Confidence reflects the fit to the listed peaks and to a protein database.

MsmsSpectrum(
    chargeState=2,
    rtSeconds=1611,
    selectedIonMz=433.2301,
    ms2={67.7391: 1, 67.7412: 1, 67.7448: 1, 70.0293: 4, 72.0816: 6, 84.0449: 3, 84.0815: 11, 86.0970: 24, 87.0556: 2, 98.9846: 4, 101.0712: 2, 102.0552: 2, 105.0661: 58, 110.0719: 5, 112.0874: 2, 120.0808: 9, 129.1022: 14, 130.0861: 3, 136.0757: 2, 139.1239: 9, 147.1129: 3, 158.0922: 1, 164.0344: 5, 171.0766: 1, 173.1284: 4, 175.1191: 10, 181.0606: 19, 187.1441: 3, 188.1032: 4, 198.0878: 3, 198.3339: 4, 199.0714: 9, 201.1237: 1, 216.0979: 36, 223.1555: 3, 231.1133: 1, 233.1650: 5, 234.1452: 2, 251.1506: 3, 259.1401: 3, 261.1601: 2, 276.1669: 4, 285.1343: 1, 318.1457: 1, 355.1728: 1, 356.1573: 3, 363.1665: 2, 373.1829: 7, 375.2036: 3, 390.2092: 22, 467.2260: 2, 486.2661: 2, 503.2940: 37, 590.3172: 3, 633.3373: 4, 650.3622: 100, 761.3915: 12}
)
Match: SQFINTR - firm, 99%
Share of listed intensity explained: 63%
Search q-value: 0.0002
Stretches of unproven order: S1-Q2
Matched peaks: 175.1191 is y1 | 276.1669 is y2 | 390.2092 is y3 | 503.2940 is y4 | 650.3622 is y5 | 216.0979 is b2 | 363.1665 is b3 | 158.0922 is y1-NH3 | 259.1401 is y2-NH3 | 373.1829 is y3-NH3 | 486.2661 is y4-NH3 | 633.3373 is y5-NH3 | 761.3915 is y6-NH3 | 198.0878 is b2-H2O | 199.0714 is b2-NH3 | 188.1032 is a2 | 233.1650 is FI-CO internal | 261.1601 is FI internal | 375.2036 is FIN internal | 84.0449 is imm(Q-NH3) | 86.0970 is imm(L/I) | 87.0556 is imm(N) | 101.0712 is imm(Q) | 112.0874 is imm(R-NH3) | 120.0808 is imm(F)

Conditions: This sample is of Schistosoma mansoni origin. The sample: material: esophageal fragment; time: adult, 45 days after mouse infection. The proteins underwent trypsin digestion.